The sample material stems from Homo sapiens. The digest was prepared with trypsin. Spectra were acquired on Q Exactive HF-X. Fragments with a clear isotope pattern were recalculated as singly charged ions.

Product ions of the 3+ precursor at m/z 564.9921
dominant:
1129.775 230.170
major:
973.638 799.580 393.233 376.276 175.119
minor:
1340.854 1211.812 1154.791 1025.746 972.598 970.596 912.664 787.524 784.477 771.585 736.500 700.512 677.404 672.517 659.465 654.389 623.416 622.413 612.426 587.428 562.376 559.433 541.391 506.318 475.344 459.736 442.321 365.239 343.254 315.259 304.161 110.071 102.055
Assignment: [TMT6plex]-VLVAGDTMDSVK[TMT6plex]
ID confidence: firm
PTMs: a TMT 6/10/11-plex tag on the N-terminus and a TMT 6/10/11-plex tag on K12 | Calculated mass: 1691.9534 Da | Error: +0.7 ppm | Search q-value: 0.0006 | From protein: AP-2 complex subunit alpha-2 (AP2A2, O94973) | Species: Homo sapiens | Precursor neutral mass: 1691.954 Da
Peaks accounted for:
376.276	y1 +K[TMT6plex]
475.344	y2 +V
562.376	y3 +S
677.404	y4 +D
442.321	b2 +[TMT6plex]-VL
541.391	b3 +V
612.426	b4 +A
784.477	b6 +GD
230.170	tag ion